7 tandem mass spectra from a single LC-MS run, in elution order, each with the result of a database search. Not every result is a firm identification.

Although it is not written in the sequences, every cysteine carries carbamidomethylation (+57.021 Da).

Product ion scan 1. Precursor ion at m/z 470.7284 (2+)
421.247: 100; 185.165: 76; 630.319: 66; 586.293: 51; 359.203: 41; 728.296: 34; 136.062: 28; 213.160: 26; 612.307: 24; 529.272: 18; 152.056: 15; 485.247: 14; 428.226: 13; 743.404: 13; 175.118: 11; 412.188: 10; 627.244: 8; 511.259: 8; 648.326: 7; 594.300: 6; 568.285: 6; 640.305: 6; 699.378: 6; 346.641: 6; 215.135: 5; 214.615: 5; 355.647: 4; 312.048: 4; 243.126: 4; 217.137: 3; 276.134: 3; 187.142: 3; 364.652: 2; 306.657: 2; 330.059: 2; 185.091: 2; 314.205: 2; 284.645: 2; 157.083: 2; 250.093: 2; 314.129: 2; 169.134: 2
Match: VLTTS[Phospho]PSR (confidence 98%)
Marked peaks: 175.118 is y1 | 185.091 is internal PS | 185.165 is a2 | 213.160 is b2 | 214.615 is y4-H3PO4++ | 314.129 is y5++ | 314.205 is b3 | 355.647 is y6-H2O++ | 359.203 is y3 | 364.652 is y6++ | 412.188 is y7-H2O++ | 428.226 is y4-H3PO4 | 529.272 is y5-H3PO4 | 627.244 is y5 | 630.319 is y6-H3PO4 | 728.296 is y6 | 743.404 is y7-H3PO4

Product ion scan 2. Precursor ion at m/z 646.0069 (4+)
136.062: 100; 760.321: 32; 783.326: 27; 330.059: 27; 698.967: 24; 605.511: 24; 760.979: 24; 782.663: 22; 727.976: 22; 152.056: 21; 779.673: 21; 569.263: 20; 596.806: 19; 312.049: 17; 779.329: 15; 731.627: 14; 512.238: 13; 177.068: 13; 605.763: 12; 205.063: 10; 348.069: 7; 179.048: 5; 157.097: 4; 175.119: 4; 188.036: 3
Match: M[Oxidation]GPSGGEGMEPERRDS[Phospho]QDGSSYR (confidence 25%); or M[Oxidation]GPS[Phospho]GGEGMEPERRDSQDGSSYR (confidence 25%); or anything else (confidence 50%)
The fragments leave the site open.
Marked peaks (top candidate): 175.119 is y1 | 177.068 is a2 | 205.063 is b2 | 512.238 is y4 | 569.263 is y5 | 731.627 is y19+++

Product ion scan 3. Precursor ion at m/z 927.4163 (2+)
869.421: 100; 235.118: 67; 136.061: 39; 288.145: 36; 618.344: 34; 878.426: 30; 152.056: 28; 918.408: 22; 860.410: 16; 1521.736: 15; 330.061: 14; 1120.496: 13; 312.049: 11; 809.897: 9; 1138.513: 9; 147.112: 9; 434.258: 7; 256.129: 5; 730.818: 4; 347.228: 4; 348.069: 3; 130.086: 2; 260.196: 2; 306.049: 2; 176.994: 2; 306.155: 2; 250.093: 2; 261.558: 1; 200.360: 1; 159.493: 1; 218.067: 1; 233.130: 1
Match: HPASLTSSGSSGS[Phospho]PSSSIK (confidence 40%); or HPASLTSSGSS[Phospho]GSPSSSIK (confidence 10%); or HPASLTSSGS[Phospho]SGSPSSSIK (confidence 10%); or HPASLTSS[Phospho]GSSGSPSSSIK (confidence 10%); or anything else (confidence 30%)
The fragments leave the site open.
Marked peaks (top candidate): 130.086 is y1-NH3 | 147.112 is y1 | 235.118 is b2 | 256.129 is internal PAS | 260.196 is y2 | 288.145 is b3-H2O | 306.155 is b3 | 347.228 is y3 | 434.258 is y4 | 618.344 is y6 | 809.897 is y18-H3PO4++ | 878.426 is parent-H3PO4++ | 918.408 is parent-H2O++ | 1138.513 is b13-H3PO4 | 1521.736 is y17-H3PO4

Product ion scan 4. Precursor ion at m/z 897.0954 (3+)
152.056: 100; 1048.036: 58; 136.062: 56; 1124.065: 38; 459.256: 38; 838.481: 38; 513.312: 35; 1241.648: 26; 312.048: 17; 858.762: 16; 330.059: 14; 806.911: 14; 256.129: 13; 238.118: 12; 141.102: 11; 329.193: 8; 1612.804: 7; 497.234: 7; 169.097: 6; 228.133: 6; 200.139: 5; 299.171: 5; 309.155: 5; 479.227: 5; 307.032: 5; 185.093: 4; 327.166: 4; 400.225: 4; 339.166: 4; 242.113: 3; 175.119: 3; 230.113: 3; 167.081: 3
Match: APSATS[Phospho]PSGQLPHHSSTQPLDLAPGR (confidence 85%); or anything else (confidence 15%)
Marked peaks: 141.102 is a2 | 167.081 is internal PS-H2O | 169.097 is b2 | 175.119 is y1 | 185.093 is internal PS | 228.133 is a3 | 230.113 is internal TQ | 238.118 is b3-H2O | 242.113 is internal PSG | 256.129 is b3 | 299.171 is a4 | 309.155 is b4-H2O | 327.166 is b4 | 329.193 is y3 | 400.225 is y4 | 497.234 is b6-H3PO4 | 513.312 is y5 | 806.911 is y15++ | 838.481 is y8 | 1048.036 is y20++ | 1241.648 is y12 | 1612.804 is y15

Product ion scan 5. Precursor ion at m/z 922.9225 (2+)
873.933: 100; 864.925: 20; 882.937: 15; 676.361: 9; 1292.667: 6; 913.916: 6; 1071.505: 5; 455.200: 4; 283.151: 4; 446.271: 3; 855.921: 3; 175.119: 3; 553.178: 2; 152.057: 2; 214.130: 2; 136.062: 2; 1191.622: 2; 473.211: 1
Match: RGS[Phospho]GDTSISIDTEASIR (confidence 90%)
Marked peaks: 175.119 is y1 | 214.130 is b2 | 283.151 is b3-H3PO4 | 446.271 is y4 | 455.200 is b5-H3PO4 | 553.178 is b5 | 676.361 is y6 | 873.933 is parent-H3PO4++ | 913.916 is parent-H2O++ | 1071.505 is b11-H3PO4 | 1191.622 is y11 | 1292.667 is y12

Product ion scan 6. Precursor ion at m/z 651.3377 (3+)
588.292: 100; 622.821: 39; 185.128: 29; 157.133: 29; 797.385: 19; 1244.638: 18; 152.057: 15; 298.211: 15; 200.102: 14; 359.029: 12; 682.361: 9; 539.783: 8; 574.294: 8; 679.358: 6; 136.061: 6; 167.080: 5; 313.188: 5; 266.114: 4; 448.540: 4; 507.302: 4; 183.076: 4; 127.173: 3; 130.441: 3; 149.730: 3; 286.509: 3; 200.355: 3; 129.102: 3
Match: ALIAQLPS[Phospho]PAIDHEQLR (confidence 99%)
Marked peaks: 157.133 is a2 | 185.128 is b2 | 200.102 is internal AQ | 298.211 is b3 | 313.188 is internal IAQ | 539.783 is y9++ | 574.294 is y10-H3PO4++ | 622.821 is y11-H3PO4++ | 679.358 is y12-H3PO4++ | 682.361 is y5 | 797.385 is y6 | 1244.638 is y11-H3PO4

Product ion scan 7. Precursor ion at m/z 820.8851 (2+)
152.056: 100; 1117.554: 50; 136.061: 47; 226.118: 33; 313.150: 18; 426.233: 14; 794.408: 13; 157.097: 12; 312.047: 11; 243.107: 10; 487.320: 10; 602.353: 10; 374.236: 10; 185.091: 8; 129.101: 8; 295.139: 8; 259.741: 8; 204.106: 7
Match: SPQISMS[Phospho]DIDLNLK (confidence 60%); or SPQIS[Phospho]MSDIDLNLK (confidence 30%)
The fragments leave the site open.
Marked peaks (top candidate): 129.101 is y1-H2O | 157.097 is a2 | 185.091 is b2 | 295.139 is b3-H2O | 313.150 is b3 | 374.236 is y3 | 426.233 is b4 | 487.320 is y4 | 602.353 is y5 | 1117.554 is y10-H3PO4

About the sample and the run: The sample was sourced from Homo sapiens. Recorded for this sample: material: cancer cell line. Enzyme: trypsin. The spectra were recorded on Q Exactive Plus.